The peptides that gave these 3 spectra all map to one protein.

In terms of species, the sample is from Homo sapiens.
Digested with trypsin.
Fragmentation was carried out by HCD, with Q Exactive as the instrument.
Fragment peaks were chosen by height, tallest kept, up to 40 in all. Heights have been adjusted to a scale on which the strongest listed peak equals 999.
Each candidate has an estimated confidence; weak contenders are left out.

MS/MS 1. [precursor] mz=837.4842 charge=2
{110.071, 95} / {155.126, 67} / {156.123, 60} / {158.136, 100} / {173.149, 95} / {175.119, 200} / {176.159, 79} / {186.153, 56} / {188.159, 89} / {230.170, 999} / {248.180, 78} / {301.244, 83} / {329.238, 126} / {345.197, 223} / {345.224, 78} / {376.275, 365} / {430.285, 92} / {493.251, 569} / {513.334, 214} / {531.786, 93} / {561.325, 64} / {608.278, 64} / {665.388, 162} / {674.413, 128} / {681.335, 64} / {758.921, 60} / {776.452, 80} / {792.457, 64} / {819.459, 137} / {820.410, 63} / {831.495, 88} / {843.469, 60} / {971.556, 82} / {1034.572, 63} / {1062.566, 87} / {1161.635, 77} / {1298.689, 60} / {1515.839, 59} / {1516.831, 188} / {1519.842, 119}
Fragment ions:
imm H	110.071
intact tag	230.170
b(1)	345.197
y(1)	376.275
y(2)	513.334
b(5)^2	531.786
y(7)^2	665.388
b(3)	831.495
y(5)	843.469
a(5)	1034.572
b(5)	1062.566
b(6)	1161.635
b(7)	1298.689
Candidate: (tmt)-DK(tmt)EAC(cam)VHK(tmt)
Match confidence: high, 98%

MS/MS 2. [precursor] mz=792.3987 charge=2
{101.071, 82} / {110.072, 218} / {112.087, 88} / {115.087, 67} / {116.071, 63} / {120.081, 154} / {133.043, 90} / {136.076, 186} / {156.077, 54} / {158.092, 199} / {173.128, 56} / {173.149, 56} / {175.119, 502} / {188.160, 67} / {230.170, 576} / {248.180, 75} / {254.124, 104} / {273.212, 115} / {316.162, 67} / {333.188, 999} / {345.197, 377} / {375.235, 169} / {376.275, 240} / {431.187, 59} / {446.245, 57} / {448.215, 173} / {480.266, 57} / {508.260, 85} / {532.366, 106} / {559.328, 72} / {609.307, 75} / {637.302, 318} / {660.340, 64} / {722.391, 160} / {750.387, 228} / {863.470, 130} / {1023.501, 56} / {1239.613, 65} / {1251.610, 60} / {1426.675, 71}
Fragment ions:
imm R-NH3	112.087
imm C(cam)	133.043
imm Y	136.076
y(1)-NH3	158.092
y(1)	175.119
intact tag	230.170
y(3)-NH3	316.162
y(3)	333.188
b(1)	345.197
y(4)-NH3	431.187
y(4)	448.215
a(2)	480.266
b(2)	508.260
a(3)	609.307
b(3)	637.302
a(4)	722.391
b(4)	750.387
b(5)	863.470
b(6)	1023.501
y(10)	1239.613
b(8)	1251.610
Candidate: (tmt)-DYELLC(cam)LDGTR
Match confidence: high, 99%

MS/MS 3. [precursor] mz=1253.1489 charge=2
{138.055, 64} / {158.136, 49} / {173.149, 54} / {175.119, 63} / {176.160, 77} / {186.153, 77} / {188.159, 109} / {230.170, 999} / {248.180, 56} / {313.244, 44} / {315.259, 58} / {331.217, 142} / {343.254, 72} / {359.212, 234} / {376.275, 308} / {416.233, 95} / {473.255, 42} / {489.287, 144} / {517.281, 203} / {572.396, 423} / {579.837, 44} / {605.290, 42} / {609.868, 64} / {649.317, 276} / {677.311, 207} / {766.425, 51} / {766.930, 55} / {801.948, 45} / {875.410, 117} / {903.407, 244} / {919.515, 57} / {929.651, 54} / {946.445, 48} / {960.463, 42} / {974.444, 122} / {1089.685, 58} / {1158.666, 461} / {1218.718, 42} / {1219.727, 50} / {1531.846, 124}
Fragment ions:
intact tag	230.170
a(1)	331.217
b(1)	359.212
y(1)	376.275
b(2)	416.233
a(3)	489.287
b(3)	517.281
y(3)	572.396
a(4)	649.317
b(4)	677.311
y(9)^2	766.425
y(9)^2 13C	766.930
y(10)^2	801.948
a(6)	875.410
b(6)	903.407
y(4)	929.651
a(7)	946.445
PTDEC(cam)K(tmt) internal	960.463
b(7)	974.444
y(5)	1089.685
y(6)	1218.718
y(6) 13C	1219.727
y(9)	1531.846
Candidate: (tmt)-EGTC(cam)PEAPTDEC(cam)K(tmt)PVK(tmt)
Match confidence: high, 99%

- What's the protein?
  Serotransferrin (TF, P02787).

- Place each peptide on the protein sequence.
  EGTCPEAPTDECKPVK (347-362), DYELLCLDGTR (577-587), DKEACVHK (611-618).

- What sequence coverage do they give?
  Of the 698 residues in the protein, the peptides cover 35, or 5%.